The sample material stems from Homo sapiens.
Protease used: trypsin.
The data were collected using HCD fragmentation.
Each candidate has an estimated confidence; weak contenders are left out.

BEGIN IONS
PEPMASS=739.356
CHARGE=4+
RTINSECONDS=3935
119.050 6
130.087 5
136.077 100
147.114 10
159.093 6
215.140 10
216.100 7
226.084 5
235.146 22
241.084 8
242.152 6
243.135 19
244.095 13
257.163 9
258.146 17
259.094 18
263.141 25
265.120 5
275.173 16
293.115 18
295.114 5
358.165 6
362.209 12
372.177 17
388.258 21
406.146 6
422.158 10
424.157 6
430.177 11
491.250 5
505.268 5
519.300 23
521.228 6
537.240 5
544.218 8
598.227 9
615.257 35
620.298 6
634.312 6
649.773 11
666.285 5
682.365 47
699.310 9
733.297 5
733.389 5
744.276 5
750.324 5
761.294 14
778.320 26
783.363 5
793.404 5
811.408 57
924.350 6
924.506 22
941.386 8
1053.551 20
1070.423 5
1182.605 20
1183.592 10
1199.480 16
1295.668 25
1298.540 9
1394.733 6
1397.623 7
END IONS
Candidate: NEWNAYYEEVVYVLEEIEYMIQK (secure)
Modified residues: none; Intensity explained: 85%; Bonds covered: 18 of 22; Taxon: Homo sapiens; Order not fixed by the main ion series: N1-E2, L14-I17
Annotation:
y1-17 130.087
Imm-Y 136.077
y1 147.114
Imm-W 159.093
internal LE-28 215.140
a2 216.100
b2-18 226.084
internal VY-28 235.146
internal EE-18 241.084
internal IQ 242.152
internal LE 243.135
b2 244.095
y2-18 257.163
y2-17 258.146
internal EE 259.094
internal VY 263.141
internal YE-28 265.120
y2 275.173
internal YE 293.115
internal YM 295.114
internal EEV 358.165
internal VVY 362.209
internal LEE 372.177
y3 388.258
internal EYM-18 406.146
internal YEE 422.158
internal EYM 424.157
b3 430.177
internal EVVY 491.250
internal YVLE 505.268
y4 519.300
internal YEEV 521.228
internal IEYM 537.240
b4 544.218
b5-17 598.227
b5 615.257
y5 682.365
a6 750.324
b6-17 761.294
b6 778.320
y6-18 793.404
y6 811.408
b7-17 924.350
b7 941.386
b8 1070.423
b9 1199.480
y10 1295.668
b10 1298.540
y11 1394.733
b11 1397.623